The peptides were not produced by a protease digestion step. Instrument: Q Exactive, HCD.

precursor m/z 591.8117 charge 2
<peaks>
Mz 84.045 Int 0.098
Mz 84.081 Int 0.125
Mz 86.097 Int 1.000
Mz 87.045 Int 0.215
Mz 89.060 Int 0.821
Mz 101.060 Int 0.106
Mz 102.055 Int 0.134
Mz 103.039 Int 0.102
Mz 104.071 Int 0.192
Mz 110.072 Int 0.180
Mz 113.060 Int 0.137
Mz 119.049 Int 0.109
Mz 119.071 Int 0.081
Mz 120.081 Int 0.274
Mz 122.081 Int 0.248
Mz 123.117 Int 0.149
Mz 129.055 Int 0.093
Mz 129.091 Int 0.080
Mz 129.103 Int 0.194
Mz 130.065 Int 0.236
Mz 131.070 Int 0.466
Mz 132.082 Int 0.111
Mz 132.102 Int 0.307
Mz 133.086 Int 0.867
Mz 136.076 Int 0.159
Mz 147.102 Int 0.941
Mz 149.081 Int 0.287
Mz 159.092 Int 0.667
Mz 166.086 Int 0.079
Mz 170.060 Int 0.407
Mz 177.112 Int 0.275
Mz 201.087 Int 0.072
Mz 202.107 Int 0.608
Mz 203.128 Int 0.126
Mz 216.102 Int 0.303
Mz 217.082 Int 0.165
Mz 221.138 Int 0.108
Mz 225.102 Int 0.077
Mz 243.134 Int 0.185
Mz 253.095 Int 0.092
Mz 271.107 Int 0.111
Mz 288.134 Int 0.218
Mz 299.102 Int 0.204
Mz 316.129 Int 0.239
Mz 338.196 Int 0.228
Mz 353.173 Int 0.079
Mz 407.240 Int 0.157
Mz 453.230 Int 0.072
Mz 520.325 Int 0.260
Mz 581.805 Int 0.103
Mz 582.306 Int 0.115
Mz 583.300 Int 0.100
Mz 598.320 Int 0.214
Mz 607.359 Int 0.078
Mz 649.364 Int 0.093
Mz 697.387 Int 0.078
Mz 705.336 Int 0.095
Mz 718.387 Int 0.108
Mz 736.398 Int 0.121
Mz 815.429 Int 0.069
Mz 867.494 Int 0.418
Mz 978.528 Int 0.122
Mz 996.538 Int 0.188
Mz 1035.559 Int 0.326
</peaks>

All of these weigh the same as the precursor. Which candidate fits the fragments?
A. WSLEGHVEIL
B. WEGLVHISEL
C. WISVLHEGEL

B

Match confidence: high
Interpreted peaks:
84.05: Imm-E-18
86.10: Imm-L/I
102.06: Imm-E
110.07: Imm-H
132.10: y1
159.09: Imm-W
243.13: y2-18
288.13: a2
316.13: b2
407.24: int. GLVH
583.30: precursor-17(2+)
598.32: y5
697.39: y6
867.49: y8
978.53: y9-18
996.54: y9